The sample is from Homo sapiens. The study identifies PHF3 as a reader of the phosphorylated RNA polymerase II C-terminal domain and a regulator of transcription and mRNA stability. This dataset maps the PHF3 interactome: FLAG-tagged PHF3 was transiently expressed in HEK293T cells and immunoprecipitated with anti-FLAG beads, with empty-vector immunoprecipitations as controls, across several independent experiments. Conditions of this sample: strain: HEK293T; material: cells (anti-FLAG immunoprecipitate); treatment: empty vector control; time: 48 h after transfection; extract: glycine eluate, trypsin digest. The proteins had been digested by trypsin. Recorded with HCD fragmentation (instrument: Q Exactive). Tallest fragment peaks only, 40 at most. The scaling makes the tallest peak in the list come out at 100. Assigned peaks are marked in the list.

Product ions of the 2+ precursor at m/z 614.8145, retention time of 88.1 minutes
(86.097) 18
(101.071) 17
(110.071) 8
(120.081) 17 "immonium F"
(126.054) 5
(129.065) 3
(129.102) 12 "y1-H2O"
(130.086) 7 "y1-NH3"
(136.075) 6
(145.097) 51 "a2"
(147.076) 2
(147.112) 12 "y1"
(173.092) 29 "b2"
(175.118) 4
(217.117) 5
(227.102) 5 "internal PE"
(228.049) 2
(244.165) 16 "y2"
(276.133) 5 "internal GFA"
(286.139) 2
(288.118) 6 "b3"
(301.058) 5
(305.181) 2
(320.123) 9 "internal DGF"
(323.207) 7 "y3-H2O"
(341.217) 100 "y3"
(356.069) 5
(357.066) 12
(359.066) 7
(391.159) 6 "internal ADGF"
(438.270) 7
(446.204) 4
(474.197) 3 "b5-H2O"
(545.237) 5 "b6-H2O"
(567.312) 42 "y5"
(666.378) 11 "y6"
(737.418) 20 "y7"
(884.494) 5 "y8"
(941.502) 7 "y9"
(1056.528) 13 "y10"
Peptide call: TADGFAVPEPPK, 99%
Elemental formula: C56H85N13O18
Calculated mass: 1227.6136 Da
Error: +0.7 ppm
Intensity explained: 77%
Bonds covered: 9 of 11
From protein: ATP-dependent RNA helicase DDX42 (DDX42, Q86XP3)
Residues: 919-930
Organism: Homo sapiens
Neutral mass: 1227.614 Da
Order not shown by the fragments: T1-A2, P8-E9